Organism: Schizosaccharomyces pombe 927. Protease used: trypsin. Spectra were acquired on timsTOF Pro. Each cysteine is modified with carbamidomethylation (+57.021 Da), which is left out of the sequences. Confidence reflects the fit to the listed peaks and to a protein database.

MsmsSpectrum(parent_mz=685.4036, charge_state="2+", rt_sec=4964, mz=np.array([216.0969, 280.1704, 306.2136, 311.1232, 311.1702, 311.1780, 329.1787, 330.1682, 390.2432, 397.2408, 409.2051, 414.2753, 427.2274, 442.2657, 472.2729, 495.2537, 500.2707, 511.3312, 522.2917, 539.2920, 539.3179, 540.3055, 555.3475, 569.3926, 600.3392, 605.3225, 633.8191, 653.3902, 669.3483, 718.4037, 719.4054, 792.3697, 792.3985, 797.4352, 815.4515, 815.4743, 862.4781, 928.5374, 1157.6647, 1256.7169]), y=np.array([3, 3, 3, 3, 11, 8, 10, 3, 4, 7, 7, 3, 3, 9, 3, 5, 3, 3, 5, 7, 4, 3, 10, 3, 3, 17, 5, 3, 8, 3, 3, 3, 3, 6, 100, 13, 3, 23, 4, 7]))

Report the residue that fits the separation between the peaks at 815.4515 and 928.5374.
The gap comes to 113.0859. The residue that fits is leucine or isoleucine (L/I), residue mass 113.0841.

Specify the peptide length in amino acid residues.
Peptide length = 12 residues.

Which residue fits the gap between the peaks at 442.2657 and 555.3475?
It works out to 113.0818, which fits leucine or isoleucine (L/I) (residue mass 113.0841).

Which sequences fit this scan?
ITNLLPISELEK
Match probability: 99%

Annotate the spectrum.
216.0969 int TN | 311.1702 b3-H2O | 329.1787 b3 | 330.1682 int ISE | 442.2657 b4 | 500.2707 y4-H2O | 540.3055 int PISEL | 555.3475 b5 | 605.3225 y5 | 669.3483 int PISELE | 718.4037 y6 | 797.4352 y7-H2O | 815.4515 y7 | 928.5374 y8 | 1256.7169 y11

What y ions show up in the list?
y5, y6, y7, y8 and y11.

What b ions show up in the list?
b3, b4 and b5.

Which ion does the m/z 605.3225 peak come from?
m/z 605.3225: y5, the last 5 residues (SELEK), charge 1+.

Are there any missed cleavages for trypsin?
Missed cleavages: none.